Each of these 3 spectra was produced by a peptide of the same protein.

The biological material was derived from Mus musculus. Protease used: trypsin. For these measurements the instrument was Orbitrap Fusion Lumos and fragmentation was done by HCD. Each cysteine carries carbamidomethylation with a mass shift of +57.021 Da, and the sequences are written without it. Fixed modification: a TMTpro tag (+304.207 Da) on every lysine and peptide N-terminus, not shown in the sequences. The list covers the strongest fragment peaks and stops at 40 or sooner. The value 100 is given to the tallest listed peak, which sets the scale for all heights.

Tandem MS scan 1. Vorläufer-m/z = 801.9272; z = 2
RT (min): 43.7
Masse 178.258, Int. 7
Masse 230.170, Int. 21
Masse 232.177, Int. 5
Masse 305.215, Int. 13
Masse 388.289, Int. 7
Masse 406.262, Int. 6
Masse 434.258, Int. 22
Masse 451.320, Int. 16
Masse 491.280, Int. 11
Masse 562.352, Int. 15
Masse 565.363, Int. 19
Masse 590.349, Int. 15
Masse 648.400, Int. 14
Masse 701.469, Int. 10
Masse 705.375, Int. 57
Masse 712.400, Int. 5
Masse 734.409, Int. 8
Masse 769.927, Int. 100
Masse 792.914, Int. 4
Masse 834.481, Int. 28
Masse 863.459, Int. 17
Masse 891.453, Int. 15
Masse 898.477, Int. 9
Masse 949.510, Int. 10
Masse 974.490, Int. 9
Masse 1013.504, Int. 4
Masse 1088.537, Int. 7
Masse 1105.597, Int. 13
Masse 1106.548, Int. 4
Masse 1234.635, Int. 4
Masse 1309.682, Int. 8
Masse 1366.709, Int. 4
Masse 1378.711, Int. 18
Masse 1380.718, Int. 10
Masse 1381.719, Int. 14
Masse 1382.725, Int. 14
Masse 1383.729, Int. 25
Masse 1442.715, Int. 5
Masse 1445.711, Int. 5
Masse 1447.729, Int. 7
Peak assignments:
ion	m/z
y1 +K	451.32
y2 +N	565.36
y3 +M(ox)	712.40
y4 +W	898.48
y5 +D	1013.50
b1 +E	434.26
b2 +G	491.28
b3 +V	590.35
b4 +D	705.38
b5 +W	891.45
y3-CH4SO	648.40
y4-CH4SO	834.48
y5-CH4SO	949.51
y7-CH4SO	1105.60
b6-CH4SO	974.49
b7-CH4SO	1088.54
a1	406.26
a3	562.35
a5	863.46
p-CH4SO 2+	769.93
p-H2O 2+	792.91
intact tag	305.22
Sequences that fit:
- EGVDWM(ox)NK (99%)

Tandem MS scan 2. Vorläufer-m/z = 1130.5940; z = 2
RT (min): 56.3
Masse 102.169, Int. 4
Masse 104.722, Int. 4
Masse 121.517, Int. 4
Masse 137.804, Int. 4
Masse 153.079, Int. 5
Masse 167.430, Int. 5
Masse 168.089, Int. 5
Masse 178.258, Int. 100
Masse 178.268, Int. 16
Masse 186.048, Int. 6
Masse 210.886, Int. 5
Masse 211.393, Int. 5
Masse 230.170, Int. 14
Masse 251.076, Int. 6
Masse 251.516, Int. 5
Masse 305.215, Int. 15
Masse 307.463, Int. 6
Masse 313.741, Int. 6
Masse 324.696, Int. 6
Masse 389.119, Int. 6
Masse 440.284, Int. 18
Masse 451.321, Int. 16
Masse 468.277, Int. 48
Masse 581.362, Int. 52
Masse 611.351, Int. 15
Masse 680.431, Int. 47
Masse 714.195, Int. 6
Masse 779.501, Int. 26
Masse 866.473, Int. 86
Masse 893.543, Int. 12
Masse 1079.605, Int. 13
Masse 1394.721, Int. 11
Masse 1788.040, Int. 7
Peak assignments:
ion	m/z
y1 +K	451.32
y2 +C	611.35
y5 +PGT	866.47
b1 +Y	468.28
b2 +L	581.36
b3 +V	680.43
b4 +V	779.50
b5 +N	893.54
b7 +AD	1079.61
b10 +EGE	1394.72
a1	440.28
intact tag	305.22
Sequences that fit:
- YLVVNADEGEPGTCK (99%)

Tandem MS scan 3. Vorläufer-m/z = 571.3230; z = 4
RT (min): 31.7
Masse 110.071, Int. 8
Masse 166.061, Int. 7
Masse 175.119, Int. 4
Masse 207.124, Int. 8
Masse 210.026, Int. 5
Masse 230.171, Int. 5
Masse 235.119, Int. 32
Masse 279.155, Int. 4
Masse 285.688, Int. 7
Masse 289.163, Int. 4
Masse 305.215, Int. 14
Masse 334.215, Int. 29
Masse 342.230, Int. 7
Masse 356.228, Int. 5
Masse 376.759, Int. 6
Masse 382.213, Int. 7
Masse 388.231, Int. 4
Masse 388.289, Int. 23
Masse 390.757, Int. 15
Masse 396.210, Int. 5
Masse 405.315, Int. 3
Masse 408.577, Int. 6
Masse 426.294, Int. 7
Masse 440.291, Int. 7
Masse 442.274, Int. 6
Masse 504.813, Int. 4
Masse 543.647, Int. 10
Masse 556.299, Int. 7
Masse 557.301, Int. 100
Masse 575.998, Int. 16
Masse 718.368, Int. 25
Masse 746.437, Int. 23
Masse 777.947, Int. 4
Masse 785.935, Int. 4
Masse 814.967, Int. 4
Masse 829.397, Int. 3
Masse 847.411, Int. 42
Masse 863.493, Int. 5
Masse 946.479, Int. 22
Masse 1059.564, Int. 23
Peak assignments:
ion	m/z
y1 +R	175.12
y3 +GG	289.16
y4 +V	388.23
y7 +GCL	718.37
y8 +E	847.41
y9 +V	946.48
y10 +L	1059.56
y11 2+ +K	746.44
y12 2+ +H	814.97
y12 3+	543.65
y13 2+ +P	863.49
y13 3+	576.00
b1 +H	442.27
b2 +D	557.30
b2 2+	279.16
b4 2+ +PH	396.21
b5 3+ +K	408.58
y8-H2O	829.40
int. PH-CO	207.12
int. PH	235.12
immonium H	110.07
intact tag	305.22
Sequences that fit:
- HDPHKLVEGCLVGGR (99%)

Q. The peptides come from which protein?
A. NADH dehydrogenase [ubiquinone] flavoprotein 1, mitochondrial (Ndufv1, Q91YT0).

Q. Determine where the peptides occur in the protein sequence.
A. YLVVNADEGEPGTCK (112-126), HDPHKLVEGCLVGGR (133-147), EGVDWMNK (387-394).

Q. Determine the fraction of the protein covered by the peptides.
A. The peptides include 38 of the 464 residues of the protein (8%).